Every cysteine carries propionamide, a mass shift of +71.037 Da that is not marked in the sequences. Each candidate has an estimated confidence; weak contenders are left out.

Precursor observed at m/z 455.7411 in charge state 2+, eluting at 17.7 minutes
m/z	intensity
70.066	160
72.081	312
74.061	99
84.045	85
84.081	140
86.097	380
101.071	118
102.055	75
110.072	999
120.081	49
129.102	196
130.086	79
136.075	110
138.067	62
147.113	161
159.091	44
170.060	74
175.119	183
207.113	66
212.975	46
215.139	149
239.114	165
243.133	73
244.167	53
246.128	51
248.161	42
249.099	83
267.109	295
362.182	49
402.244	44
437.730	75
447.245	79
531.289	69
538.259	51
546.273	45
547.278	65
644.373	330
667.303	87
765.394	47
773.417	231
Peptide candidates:
- HELENLR: good
- HEIENLR: speculative
The I/L forms fit the peaks equally well.
Error: +0.9 ppm
Matched intensity: 58%
Backbone bonds with an ion: 5 of 6
Precursor neutral mass: 909.468 Da
Order taken from the database: N5-L6
Peaks accounted for for the leading candidate:
* 175.119 = y1
* 402.244 = y3
* 531.289 = y4
* 644.373 = y5
* 773.417 = y6
* 267.109 = b2
* 249.099 = b2-H2O
* 362.182 = b3-H2O
* 239.114 = a2
* 215.139 = internal EL-CO
* 243.133 = internal EL
* 84.045 = imm E-H2O
* 86.097 = imm L/I
* 102.055 = imm E
* 110.072 = imm H

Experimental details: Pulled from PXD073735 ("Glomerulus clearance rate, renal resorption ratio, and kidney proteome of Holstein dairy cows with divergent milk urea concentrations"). The sample originates from Bos taurus. Sample conditions: strain: German Holstein; material: kidney cortex and medulla; medium: total mixed ration, 15% crude protein. Digestion of the proteins employed trypsin. Source instrument: Q Exactive HF.